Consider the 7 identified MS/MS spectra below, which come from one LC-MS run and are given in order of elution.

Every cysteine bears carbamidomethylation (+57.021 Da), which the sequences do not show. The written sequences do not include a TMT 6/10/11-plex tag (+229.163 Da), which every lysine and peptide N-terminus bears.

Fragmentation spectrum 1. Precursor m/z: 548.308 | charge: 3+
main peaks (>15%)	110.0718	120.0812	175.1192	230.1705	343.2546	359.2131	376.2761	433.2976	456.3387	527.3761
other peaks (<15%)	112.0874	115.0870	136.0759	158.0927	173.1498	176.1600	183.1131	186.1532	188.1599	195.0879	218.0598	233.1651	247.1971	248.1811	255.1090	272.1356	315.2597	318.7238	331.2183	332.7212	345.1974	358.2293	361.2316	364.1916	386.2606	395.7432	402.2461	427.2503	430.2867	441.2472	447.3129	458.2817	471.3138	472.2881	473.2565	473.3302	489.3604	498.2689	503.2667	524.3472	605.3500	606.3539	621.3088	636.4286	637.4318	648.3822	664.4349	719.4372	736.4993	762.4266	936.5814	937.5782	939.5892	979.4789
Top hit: ILAHGCNVFINR
Certainty: 0.99
Other contenders: n/a
Marked peaks: 230.1705 = cleaved tag, 110.0718 = imm(H), 527.3761 = b3, 456.3387 = b2, 343.2546 = b1, 120.0812 = imm(F), 175.1192 = y1, 315.2597 = a1, 332.7212 = b4++, 979.4789 = y8, 361.2316 = b5++, 272.1356 = y2-NH3, 158.0927 = y1-NH3, 402.2461 = y3, 762.4266 = y6, 648.3822 = y5, 498.2689 = b7++, 218.0598 = int(GC), 441.2472 = b6++, 112.0874 = imm(R-NH3), 664.4349 = b4, 195.0879 = int(HG)

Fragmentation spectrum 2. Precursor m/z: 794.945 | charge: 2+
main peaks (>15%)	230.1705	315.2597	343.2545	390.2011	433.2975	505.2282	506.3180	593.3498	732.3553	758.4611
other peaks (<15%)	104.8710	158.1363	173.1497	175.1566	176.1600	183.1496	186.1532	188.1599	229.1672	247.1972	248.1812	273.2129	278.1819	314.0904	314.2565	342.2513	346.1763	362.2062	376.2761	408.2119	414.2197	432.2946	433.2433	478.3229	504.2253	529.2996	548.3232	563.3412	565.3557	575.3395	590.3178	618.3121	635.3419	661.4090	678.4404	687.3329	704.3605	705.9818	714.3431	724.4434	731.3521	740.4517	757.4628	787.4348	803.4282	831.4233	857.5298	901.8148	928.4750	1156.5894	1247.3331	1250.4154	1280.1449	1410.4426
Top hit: CDLNVPLDGK
Certainty: 0.99
Other contenders: n/a
Marked peaks: 230.1705 = cleaved tag, 433.2975 = y2, 505.2282 = b2, 732.3553 = b4, 758.4611 = y5, 390.2011 = b1, 618.3121 = b3, 831.4233 = b5, 362.2062 = a1, 704.3605 = a4, 548.3232 = y3, 376.2761 = y1, 803.4282 = a5, 590.3178 = a3, 857.5298 = y6, 661.4090 = y4, 1156.5894 = b8, 740.4517 = y5-H2O, 928.4750 = b6, 714.3431 = b4-H2O

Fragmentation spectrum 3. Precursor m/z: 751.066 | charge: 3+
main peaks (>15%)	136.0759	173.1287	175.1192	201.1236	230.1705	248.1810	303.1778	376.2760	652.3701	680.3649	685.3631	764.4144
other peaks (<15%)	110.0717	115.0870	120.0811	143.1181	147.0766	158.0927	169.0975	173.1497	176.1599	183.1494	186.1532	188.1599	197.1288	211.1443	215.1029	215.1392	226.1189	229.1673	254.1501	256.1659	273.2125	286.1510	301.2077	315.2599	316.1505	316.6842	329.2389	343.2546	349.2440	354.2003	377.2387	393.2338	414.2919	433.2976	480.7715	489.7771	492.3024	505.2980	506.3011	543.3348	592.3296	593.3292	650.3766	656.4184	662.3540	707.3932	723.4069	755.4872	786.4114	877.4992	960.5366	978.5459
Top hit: YVTGGGITVDSSVTPLGDQR
Certainty: 0.99
Other contenders: n/a
Marked peaks: 230.1705 = cleaved tag, 303.1778 = y2, 764.4144 = b6, 175.1192 = y1, 685.3631 = y6, 136.0759 = imm(Y), 393.2338 = b1, 960.5366 = b8-H2O, 877.4992 = b7, 492.3024 = b2, 707.3932 = b5, 286.1510 = y2-NH3, 786.4114 = y7, 316.1505 = int(TVD), 978.5459 = b8, 650.3766 = b4, 158.0927 = y1-NH3

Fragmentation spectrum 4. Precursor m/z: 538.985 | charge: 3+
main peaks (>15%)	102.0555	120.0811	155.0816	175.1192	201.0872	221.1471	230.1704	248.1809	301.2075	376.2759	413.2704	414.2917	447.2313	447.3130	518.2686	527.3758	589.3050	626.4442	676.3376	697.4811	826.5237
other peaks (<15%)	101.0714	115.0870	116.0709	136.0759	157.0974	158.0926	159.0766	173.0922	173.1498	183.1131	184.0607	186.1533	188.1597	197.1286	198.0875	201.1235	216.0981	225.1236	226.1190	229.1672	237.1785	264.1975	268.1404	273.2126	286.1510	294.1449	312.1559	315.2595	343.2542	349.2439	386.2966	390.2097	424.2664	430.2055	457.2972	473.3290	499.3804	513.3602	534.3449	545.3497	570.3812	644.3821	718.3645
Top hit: ALLVAELSAAGSQR
Certainty: 0.99
Other contenders: n/a
Marked peaks: 230.1704 = cleaved tag, 626.4442 = b4, 527.3758 = b3, 175.1192 = y1, 414.2917 = b2, 447.2313 = y4, 697.4811 = b5, 518.2686 = y5, 826.5237 = b6, 201.0872 = int(AE), 301.2075 = b1, 676.3376 = y7, 589.3050 = y6, 102.0555 = imm(E), 183.1131 = int(LS-H2O), 158.0926 = y1-NH3, 273.2126 = a1, 390.2097 = y3, 286.1510 = y2-NH3, 173.0922 = int(AE-CO), 386.2966 = a2, 159.0766 = int(SA), 201.1235 = int(LS), 101.0714 = imm(Q), 430.2055 = y4-NH3, 499.3804 = a3, 198.0875 = int(SQ-H2O), 216.0981 = int(SQ)

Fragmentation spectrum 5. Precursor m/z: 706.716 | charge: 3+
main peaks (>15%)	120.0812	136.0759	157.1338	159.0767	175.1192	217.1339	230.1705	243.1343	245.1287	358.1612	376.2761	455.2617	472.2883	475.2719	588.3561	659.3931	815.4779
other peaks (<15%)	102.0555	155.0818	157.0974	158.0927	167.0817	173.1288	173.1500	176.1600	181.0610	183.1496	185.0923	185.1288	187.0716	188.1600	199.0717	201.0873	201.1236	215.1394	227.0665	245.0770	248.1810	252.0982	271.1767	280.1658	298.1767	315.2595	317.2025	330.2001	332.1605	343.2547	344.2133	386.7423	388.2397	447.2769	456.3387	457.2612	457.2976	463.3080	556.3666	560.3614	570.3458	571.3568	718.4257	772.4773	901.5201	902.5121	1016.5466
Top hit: SASIALEDAESPFVPSLR
Certainty: 0.99
Other contenders: n/a
Marked peaks: 659.3931 = b5, 472.2883 = y4, 230.1705 = cleaved tag, 588.3561 = b4, 475.2719 = b3, 217.1339 = int(PF-CO), 175.1192 = y1, 120.0812 = imm(F), 245.1287 = int(PF), 815.4779 = y7, 243.1343 = int(LE), 455.2617 = y4-NH3, 358.1612 = int(LED), 159.0767 = int(AS), 157.1338 = int(IA-CO), 571.3568 = y5, 570.3458 = b4-H2O, 772.4773 = b6, 185.0923 = int(SP), 560.3614 = a4, 102.0555 = imm(E), 201.0873 = int(AE), 215.1394 = int(LE-CO), 187.0716 = int(DA), 388.2397 = b2, 457.2612 = b3-H2O, 317.2025 = b1, 227.0665 = int(ED-H2O), 157.0974 = int(SP-CO), 902.5121 = y8, 280.1658 = int(PSL-H2O), 185.1288 = int(IA), 245.0770 = int(ED), 718.4257 = y6, 332.1605 = int(SPF), 167.0817 = int(SP-H2O), 901.5201 = b7, 158.0927 = y1-NH3, 173.1288 = int(SI-CO), 447.2769 = a3, 1016.5466 = b8, 201.1236 = int(SI), 298.1767 = int(PSL), 271.1767 = y2-NH3

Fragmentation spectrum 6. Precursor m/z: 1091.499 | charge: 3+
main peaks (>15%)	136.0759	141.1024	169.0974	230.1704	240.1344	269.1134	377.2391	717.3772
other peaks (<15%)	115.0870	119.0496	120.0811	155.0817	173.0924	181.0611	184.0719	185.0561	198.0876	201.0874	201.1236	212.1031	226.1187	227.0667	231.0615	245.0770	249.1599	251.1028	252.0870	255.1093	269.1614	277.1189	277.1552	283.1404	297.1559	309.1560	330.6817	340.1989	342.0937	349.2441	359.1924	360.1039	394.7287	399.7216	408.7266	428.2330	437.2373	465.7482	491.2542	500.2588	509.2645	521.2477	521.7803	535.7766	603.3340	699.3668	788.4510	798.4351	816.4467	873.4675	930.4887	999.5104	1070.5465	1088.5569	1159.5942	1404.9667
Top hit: FPEGGVGGSAAPAAGAGGGFEATAAEDDEDLYS
Certainty: 0.90
Other contenders: n/a
Marked peaks: 136.0759 = imm(Y), 717.3772 = b5, 169.0974 = int(AP), 269.1134 = y2, 230.1704 = cleaved tag, 377.2391 = b1, 240.1344 = int(AAP), 141.1024 = int(AP-CO), 120.0811 = imm(F), 816.4467 = b6, 1159.5942 = b11, 245.0770 = int(ED), 297.1559 = int(PAAG), 603.3340 = b3, 1088.5569 = b10, 999.5104 = b9-H2O, 349.2441 = a1, 249.1599 = int(LY-CO), 699.3668 = b5-H2O, 360.1039 = int(EDD), 342.0937 = int(EDD-H2O), 251.1028 = y2-H2O, 231.0615 = int(DD), 155.0817 = int(AT-H2O), 227.0667 = int(ED-H2O), 173.0924 = int(AT), 201.0874 = int(EA), 277.1189 = int(FE), 788.4510 = a6, 873.4675 = b7, 798.4351 = b6-H2O, 277.1552 = int(LY), 1070.5465 = b10-H2O, 930.4887 = b8

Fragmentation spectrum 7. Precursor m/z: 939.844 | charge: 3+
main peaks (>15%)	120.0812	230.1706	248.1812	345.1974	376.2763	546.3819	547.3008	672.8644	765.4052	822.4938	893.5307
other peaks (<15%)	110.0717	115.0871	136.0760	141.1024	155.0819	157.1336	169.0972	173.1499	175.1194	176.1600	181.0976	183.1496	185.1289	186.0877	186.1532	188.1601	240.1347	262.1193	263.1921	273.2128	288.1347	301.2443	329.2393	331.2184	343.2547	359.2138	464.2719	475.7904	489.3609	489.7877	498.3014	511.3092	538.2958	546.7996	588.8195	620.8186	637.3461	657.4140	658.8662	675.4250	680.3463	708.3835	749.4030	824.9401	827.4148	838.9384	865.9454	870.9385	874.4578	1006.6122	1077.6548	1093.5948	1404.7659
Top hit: DFKEDM(ox)PAANFALAFEGLK
Certainty: 0.99
Other contenders: n/a
Marked peaks: 547.3008 = b5++, 230.1706 = cleaved tag, 376.2763 = y1, 546.3819 = y3, 120.0812 = imm(F), 822.4938 = y5, 345.1974 = b1, 893.5307 = y6, 1093.5948 = b5, 675.4250 = y4, 169.0972 = int(PA), 1006.6122 = y7, 489.3609 = y2, 620.8186 = b6++, 538.2958 = b5-H2O++, 489.7877 = b4++, 141.1024 = int(PA-CO), 464.2719 = a2, 657.4140 = y4-H2O, 1077.6548 = y8, 870.9385 = b11++, 749.4030 = int(FKED), 185.1289 = int(AL), 240.1347 = int(PAA), 262.1193 = int(NF), 186.0877 = int(AN), 157.1336 = int(AL-CO)

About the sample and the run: Species: Emiliania huxleyi. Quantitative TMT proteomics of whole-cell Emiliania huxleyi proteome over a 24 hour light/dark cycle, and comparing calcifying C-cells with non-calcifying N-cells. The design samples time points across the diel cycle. Cells sonicated in SDS buffer, FASP/on-filter tryptic digest, TMT labelling, C18 desalting; nanoLC (EASY-nLC 1000, C18, 4 h gradient) on Q Exactive HF. The protein sample was treated with trypsin for digestion. The measurements used Q Exactive HF as the mass spectrometer and HCD for fragmentation.